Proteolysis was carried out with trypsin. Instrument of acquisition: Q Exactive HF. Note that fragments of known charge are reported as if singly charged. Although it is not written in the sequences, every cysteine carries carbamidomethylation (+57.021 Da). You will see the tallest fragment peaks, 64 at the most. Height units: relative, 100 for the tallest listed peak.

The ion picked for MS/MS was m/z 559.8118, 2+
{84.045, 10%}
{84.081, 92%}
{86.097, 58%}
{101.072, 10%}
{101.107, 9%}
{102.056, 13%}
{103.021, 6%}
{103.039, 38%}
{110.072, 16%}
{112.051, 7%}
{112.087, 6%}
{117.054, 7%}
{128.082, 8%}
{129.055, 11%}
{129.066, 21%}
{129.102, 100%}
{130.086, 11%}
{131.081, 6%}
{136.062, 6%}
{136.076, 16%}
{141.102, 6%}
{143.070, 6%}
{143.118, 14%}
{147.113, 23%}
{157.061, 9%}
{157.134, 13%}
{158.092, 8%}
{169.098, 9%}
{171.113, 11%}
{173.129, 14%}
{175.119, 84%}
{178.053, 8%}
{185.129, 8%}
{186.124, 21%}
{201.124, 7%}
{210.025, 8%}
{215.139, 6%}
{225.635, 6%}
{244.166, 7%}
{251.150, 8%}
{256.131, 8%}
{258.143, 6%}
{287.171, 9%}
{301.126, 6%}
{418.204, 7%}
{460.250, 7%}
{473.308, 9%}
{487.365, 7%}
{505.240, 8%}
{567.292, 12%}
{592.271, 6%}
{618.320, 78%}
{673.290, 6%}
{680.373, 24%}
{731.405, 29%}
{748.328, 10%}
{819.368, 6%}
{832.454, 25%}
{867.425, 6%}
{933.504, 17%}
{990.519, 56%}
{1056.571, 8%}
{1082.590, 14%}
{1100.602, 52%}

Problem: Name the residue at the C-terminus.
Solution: Arginine, symbol R.

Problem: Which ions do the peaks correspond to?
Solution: 175.119 -> y1, 460.250 -> y4, 618.320 -> y6, 731.405 -> y7, 832.454 -> y8, 933.504 -> y9, 990.519 -> y10, 186.124 -> b2, 287.171 -> b3, 158.092 -> y1-NH3, 169.098 -> b2-NH3, 101.107 -> a1, 84.081 -> Imm-K-NH3, 86.097 -> Imm-L/I, 112.087 -> Imm-R-NH3

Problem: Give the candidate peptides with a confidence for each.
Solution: {"KGTTIGTGLDR": "almost certain, 99%"}

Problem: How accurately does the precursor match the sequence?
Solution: Taking 559.8118 as the calculated m/z, the error equals -0.1 ppm.